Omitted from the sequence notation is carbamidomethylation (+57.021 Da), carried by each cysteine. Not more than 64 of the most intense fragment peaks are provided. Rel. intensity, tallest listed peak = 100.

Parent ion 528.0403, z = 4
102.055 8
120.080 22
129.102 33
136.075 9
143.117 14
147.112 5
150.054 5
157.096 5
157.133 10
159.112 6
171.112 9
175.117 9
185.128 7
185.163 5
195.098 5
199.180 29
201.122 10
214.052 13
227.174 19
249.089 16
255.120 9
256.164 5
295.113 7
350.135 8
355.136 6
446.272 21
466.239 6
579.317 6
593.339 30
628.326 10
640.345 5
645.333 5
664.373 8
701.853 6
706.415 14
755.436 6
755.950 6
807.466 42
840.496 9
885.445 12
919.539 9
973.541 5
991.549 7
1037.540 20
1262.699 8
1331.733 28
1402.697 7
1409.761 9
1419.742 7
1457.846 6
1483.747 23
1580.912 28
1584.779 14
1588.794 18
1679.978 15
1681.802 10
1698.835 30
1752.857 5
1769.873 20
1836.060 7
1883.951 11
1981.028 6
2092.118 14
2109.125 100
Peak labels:
y1: 175.12
y4: 466.24
y5: 579.32
y11^2: 640.35
y13: 1483.75
y14: 1584.78
y15: 1698.84
y16: 1769.87
y16^2: 885.45
y17^3: 628.33
b2: 227.17
b12^2: 645.33
b13: 1402.70
b13^2: 701.85
y11-NH3: 1262.70
y13-CH4SO: 1419.74
y15-NH3: 1681.80
y16-NH3: 1752.86
a2: 199.18
prec: 2109.13
internal KIFG: 446.27
F immonium: 120.08
Sequences that fit:
1. ILIANTGM(ox)DTDKIKIFGSR | confident, 99%
Modified residues: oxidation on M8; Elemental formula: C92H157N25O29S; Calculated monoisotopic mass: 2108.1300 Da; Intensity explained: 43%; Residues the ladder does not order: G7-M8, D9-K12, F16-S18

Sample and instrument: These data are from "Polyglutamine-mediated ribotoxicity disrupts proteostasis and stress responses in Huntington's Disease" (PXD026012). Species in the dataset: Homo sapiens and Mus musculus. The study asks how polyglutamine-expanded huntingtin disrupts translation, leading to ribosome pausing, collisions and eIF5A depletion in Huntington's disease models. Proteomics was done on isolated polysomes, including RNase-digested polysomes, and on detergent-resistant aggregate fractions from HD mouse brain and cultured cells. Enzyme used for proteolysis: trypsin. The software merged each recognised isotope cluster into one peak at charge 1.